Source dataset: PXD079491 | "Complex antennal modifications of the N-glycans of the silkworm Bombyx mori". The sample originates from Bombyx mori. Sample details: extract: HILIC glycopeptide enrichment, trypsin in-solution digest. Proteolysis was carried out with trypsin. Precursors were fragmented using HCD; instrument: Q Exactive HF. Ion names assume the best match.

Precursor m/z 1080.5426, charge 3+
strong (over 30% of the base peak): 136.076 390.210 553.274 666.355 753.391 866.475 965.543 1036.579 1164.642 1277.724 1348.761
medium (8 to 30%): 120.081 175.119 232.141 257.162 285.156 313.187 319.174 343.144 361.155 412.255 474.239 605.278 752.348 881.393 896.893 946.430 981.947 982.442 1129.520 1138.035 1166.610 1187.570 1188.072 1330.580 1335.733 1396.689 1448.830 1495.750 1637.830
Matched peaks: 175.119 is y(1) +R | 232.141 is y(2) +G | 319.174 is y(3) +S | 390.210 is y(4) +A | 553.274 is y(5) +Y | 666.355 is y(6) +L | 753.391 is y(7) +S | 866.475 is y(8) +L | 965.543 is y(9) +V | 1036.579 is y(10) +A | 1164.642 is y(11) +Q | 1277.724 is y(12) +I | 1348.761 is y(13) +A | 361.155 is b(3) +MTQ | 474.239 is b(4) +I | 605.278 is b(5) +M | 752.348 is b(6) +F | 881.393 is b(7) +E | 982.442 is b(8) +T | 1330.580 is b(11) +FNS | 1495.750 is y(27)-NH3^2+ | 343.144 is b(3)-H2O | 313.187 is int AIQ | 412.255 is int VAIQ | 120.081 is imm. F | 136.076 is imm. Y
Possible sequences:
1. MTQIMFETFNSPAMYVAIQAVLSLYASGR (99%)
Modified residues: none
Chemical formula: C146H227N35O42S3
Theoretical neutral mass: 3238.5865 Da
Mass error: +6.0 ppm
Backbone bonds with an ion: 20 of 28
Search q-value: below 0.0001
From protein: Actin, muscle-type A1 (P07836)